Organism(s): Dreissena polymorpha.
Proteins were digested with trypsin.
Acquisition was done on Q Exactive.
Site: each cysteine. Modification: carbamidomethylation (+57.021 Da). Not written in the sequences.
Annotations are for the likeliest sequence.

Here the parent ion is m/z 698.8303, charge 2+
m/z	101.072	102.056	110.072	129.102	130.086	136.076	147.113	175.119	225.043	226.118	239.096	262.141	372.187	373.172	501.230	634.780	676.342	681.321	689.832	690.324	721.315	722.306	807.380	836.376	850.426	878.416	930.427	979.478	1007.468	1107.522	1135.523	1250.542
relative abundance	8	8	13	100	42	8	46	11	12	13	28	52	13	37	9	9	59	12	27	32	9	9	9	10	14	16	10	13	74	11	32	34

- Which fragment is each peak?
  * 147.113 = y_1 +K
* 262.141 = y_2 +D
* 721.315 = y_6
* 634.780 = y_10^2
* 676.342 = b_5
* 807.380 = b_6 +M
* 878.416 = b_7 +A
* 1007.468 = b_8 +E
* 1135.523 = b_9 +Q
* 1250.542 = b_10 +D
* 129.102 = y_1-H2O
* 130.086 = y_1-NH3
* 372.187 = y_3-H2O
* 373.172 = y_3-NH3
* 501.230 = y_4-H2O
* 850.426 = a_7
* 1107.522 = a_9
* 689.832 = parent-H2O^2
* 690.324 = parent-NH3^2
* 101.072 = immonium Q
* 102.056 = immonium E

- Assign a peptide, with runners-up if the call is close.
  #1 KRFEDMAEQDK [0.99]

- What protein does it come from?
  HMG box domain-containing protein (DPMN_112028, A0A9D4QPJ6), residues 57 to 67.

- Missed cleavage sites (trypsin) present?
  The enzyme failed to cut after K1 and R2, giving a count of 2.

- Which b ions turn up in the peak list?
  b5, b6, b7, b8, b9 and b10.

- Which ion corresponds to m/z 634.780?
  The ion y_10^2 accounts for m/z 634.780: the last 10 residues (RFEDMAEQDK), charge 2+.